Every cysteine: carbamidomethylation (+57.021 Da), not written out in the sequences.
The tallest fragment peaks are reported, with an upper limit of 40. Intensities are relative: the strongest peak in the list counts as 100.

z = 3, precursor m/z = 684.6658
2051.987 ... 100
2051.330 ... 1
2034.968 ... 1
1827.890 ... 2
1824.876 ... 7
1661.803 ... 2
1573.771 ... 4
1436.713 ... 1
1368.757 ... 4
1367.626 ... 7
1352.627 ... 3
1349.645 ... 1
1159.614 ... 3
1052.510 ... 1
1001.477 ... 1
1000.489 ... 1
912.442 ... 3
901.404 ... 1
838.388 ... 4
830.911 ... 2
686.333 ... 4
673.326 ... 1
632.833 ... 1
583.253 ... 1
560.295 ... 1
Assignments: y4 (560.30) | y13²⁺ (830.91) | y6 (838.39) | b8 (901.40) | y14²⁺ (912.44) | b9 (1000.49) | y7 (1052.51) | y11 (1436.71) | y12 (1573.77) | precursor (2051.99)
Call: VEYSHGEVVK[+86.0368]YDCKPR
Est. probability: 40%
Next best: anything else (confidence 60%)
Measured neutral mass: 2050.976 Da

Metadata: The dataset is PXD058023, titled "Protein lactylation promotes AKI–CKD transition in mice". Species sampled: Mus musculus. Experimental condition: material: kidney. The digest was prepared with trypsin. Instrument = timsTOF Pro. These are deconvoluted peaks, so an ion of higher charge, the precursor included, can appear at its 1+ m/z.